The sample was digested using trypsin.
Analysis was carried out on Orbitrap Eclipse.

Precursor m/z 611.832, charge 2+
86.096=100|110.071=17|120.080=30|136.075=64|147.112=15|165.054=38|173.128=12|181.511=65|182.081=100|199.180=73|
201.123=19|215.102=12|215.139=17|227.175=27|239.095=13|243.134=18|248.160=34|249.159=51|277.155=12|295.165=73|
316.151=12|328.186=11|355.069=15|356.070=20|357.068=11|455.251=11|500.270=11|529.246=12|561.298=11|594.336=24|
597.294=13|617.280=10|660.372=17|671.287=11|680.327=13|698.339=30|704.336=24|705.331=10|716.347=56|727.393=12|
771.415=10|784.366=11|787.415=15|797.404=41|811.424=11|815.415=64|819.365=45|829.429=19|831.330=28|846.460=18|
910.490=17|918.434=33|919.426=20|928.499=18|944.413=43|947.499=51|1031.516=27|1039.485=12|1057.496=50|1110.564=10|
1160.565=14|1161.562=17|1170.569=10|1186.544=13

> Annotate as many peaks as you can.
{"y1 +Y": 182.081, "y2 +L": 295.165, "b2 +VT": 201.123, "b5 +EGL": 500.270, "b7 +TD": 716.347, "b8 +V": 815.415, "b9 +I": 928.499, "y2-H2O": 277.155, "b7-H2O": 698.339, "b8-H2O": 797.404, "b9-H2O": 910.490, "a2": 173.128, "a8": 787.415, "internal TDV": 316.151, "internal DVI": 328.186, "imm L/I": 86.096, "imm Y": 136.075}

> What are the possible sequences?
#1 VTEGLTDVILY	high, 99%

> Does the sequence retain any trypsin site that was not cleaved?
It has none.

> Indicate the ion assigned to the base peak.
m/z 182.081 corresponds to y1, i.e. the last residue (Y), charge 1+.

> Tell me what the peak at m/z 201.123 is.
The annotation at m/z 201.123 is b2, which stands for the first 2 residues (VT), charge 1+.